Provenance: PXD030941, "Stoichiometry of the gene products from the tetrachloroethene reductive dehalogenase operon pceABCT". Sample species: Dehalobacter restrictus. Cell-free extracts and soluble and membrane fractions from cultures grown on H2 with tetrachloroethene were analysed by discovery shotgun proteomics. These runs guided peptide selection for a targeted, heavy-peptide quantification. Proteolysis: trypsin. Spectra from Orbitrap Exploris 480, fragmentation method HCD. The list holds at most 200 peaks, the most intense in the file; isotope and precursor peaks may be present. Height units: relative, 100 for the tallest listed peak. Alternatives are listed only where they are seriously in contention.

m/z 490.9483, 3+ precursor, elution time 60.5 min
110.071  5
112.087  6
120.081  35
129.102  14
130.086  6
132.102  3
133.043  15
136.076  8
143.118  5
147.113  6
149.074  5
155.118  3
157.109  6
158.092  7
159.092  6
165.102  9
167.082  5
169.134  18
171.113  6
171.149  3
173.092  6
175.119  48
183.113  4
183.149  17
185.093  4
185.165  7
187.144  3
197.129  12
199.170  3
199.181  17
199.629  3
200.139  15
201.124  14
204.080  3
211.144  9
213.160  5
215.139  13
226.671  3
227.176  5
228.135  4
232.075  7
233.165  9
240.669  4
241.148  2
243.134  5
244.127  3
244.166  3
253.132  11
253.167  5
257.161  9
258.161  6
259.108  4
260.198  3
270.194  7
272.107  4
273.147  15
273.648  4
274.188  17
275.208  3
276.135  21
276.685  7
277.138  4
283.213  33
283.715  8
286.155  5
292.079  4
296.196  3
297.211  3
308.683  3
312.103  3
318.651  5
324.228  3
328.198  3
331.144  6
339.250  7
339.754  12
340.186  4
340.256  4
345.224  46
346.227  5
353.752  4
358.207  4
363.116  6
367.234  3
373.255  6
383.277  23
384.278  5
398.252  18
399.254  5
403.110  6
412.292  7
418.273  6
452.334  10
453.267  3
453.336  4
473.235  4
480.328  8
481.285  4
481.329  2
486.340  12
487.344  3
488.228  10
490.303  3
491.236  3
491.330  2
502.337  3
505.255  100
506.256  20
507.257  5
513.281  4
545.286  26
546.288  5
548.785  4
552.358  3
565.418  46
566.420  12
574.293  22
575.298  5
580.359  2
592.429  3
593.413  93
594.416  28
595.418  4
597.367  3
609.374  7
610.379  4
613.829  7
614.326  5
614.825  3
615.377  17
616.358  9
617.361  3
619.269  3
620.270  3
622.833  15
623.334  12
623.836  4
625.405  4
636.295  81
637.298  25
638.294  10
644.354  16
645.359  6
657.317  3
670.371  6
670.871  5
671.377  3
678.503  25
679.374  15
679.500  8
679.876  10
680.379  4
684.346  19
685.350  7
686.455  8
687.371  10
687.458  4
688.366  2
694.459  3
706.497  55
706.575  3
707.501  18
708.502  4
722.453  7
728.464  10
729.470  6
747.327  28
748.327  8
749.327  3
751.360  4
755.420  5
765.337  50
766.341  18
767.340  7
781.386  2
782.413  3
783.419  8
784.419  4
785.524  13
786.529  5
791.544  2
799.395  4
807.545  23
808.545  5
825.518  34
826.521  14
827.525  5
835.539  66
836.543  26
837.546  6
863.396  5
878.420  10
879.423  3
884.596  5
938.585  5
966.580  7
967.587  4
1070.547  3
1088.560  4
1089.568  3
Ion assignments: 175.119 [y1], 274.188 [y2], 345.224 [y3], 505.255 [y4], 253.132 [y4++], 636.295 [y5], 318.651 [y5++], 765.337 [y6], 878.420 [y7], 1088.560 [y9], 622.833 [y10++], 679.374 [y11++], 227.176 [b2], 383.277 [b3], 480.328 [b4], 240.669 [b4++], 593.413 [b5], 297.211 [b5++], 706.497 [b6], 353.752 [b6++], 835.539 [b7], 418.273 [b7++], 966.580 [b8], 157.109 [y1-H2O], 158.092 [y1-NH3], 257.161 [y2-NH3], 328.198 [y3-NH3], 488.228 [y4-NH3], 619.269 [y5-NH3], 747.327 [y6-H2O], 1070.547 [y9-H2O], 613.829 [y10-H2O++], 670.371 [y11-H2O++], 199.181 [a2], 452.334 [a4], 565.418 [a5], 678.503 [a6], 807.545 [a7], 938.585 [a8], 143.118 [int(AV-CO)], 171.113 [int(AV)], 183.149 [int(PI-CO)], 204.080 [int(C[Carbamidomethyl]A-CO)], 211.144 [int(PI)], 215.139 [int(LE-CO)], 232.075 [int(C[Carbamidomethyl]A)], 243.134 [int(LE)], 270.194 [int(LR)], 292.079 [int(MC[Carbamidomethyl])], 324.228 [int(PIL)], 331.144 [int(C[Carbamidomethyl]AV)], 363.116 [int(MC[Carbamidomethyl]A)], 112.087 [immonium R-NH3], 133.043 [immonium C(cam)], 346.227 [y3 isotope], 384.278 [b3 isotope], 453.336 [a4 isotope], 481.329 [b4 isotope], 506.256 [y4 isotope], 507.257 [y4 2nd isotope], 566.420 [a5 isotope], 594.416 [b5 isotope], 595.418 [b5 2nd isotope], 614.326 [y10-H2O++ isotope], 614.825 [y10-H2O++ 2nd isotope], 623.334 [y10++ isotope], 623.836 [y10++ 2nd isotope], 637.298 [y5 isotope], 670.871 [y11-H2O++ isotope], 671.377 [y11-H2O++ 2nd isotope], 679.500 [a6 isotope], 679.876 [y11++ isotope], 680.379 [y11++ 2nd isotope], 707.501 [b6 isotope], 708.502 [b6 2nd isotope], 748.327 [y6-H2O isotope], 749.327 [y6-H2O 2nd isotope], 766.341 [y6 isotope], 767.340 [y6 2nd isotope], 808.545 [a7 isotope], 836.543 [b7 isotope], 837.546 [b7 2nd isotope], 879.423 [y7 isotope], 967.587 [b8 isotope], 1089.568 [y9 isotope]
Peptide call: LLRPILEMC[Carbamidomethyl]AVR
Probability correct: 99%
Lower-ranked matches: nothing close
Mods: carbamidomethylation on C9
Elemental formula: C64H115N19O16S2
Calculated monoisotopic mass: 1469.8211 Da
Error: +1.4 ppm
Matched intensity: 61%
Backbone bonds with an ion: 11 of 11
Source protein: 50S ribosomal protein L7Ae-like protein (GQ588_02725, A0A857DG71)
Residues: 41-52
Protein's organism: Dehalobacter restrictus
Residues whose order the peaks leave open: none